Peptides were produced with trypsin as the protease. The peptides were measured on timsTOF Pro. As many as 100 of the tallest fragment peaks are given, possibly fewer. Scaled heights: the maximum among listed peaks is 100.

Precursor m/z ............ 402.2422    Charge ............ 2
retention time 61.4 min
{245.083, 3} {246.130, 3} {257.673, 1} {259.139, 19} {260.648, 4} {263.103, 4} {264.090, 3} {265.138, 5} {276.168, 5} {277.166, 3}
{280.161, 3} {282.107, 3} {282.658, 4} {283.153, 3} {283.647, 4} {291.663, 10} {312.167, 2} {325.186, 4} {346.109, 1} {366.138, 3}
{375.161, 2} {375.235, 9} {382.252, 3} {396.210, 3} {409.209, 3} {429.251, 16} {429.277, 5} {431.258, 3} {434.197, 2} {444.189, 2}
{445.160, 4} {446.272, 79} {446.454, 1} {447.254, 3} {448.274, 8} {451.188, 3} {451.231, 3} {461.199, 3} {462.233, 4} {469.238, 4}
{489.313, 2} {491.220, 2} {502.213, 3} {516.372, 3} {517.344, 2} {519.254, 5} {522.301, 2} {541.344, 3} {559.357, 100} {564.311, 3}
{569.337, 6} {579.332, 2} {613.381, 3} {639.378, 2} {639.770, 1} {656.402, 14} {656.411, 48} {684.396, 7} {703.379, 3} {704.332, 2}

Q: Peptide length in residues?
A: It contains 7 residues.

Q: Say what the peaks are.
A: 276.168: y2 +TR | 375.235: y3 +V | 446.272: y4 +A | 559.357: y5 +I | 656.411: y6 +P | 429.251: b4 | 259.139: y2-NH3 | 541.344: y5-H2O | 639.378: y6-NH3

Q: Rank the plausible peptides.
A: FPIAVTR (0.99)

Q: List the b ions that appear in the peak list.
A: b4.